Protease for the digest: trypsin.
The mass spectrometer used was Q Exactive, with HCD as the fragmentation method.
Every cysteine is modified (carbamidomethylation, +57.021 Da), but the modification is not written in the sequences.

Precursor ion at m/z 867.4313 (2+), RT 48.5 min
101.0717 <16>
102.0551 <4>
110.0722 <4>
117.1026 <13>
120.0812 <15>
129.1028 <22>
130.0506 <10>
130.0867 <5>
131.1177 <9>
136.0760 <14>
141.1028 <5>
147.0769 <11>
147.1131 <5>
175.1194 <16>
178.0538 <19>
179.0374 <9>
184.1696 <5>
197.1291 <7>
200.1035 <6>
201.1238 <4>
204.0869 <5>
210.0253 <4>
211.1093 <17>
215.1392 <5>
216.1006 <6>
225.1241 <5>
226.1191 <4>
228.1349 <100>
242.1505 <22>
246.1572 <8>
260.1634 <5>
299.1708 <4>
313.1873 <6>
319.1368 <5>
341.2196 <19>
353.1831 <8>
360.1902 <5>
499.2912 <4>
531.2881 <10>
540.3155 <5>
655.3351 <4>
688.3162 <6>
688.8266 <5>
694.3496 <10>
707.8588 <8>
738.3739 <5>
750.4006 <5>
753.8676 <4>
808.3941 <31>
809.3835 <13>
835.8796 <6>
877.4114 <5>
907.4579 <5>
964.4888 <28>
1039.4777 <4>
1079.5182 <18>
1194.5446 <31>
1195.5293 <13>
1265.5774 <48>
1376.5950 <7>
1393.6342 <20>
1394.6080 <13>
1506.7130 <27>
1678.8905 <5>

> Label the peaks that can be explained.
175.12 y1 +R | 246.16 y2 +A | 531.29 y5 +GEV | 694.35 y6 +Y | 808.39 y7 +N | 907.46 y8 +V | 964.49 y9 +G | 1079.52 y10 +D | 1194.54 y11 +D | 1265.58 y12 +A | 1393.63 y13 +Q | 1506.71 y14 +L | 753.87 y14++ | 228.13 b2 +VQ | 341.22 b3 +L | 540.32 b5 +QA | 655.34 b6 +D | 1376.60 y13-NH3 | 688.32 y13-H2O++ | 211.11 b2-NH3 | 809.38 b8-H2O | 200.10 internal QA | 242.15 internal QL | 313.19 internal LQA | 101.07 imm(Q) | 102.06 imm(E) | 136.08 imm(Y)

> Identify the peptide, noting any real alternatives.
VQLQADDGVNYGEVAR
ID confidence: secure, 99%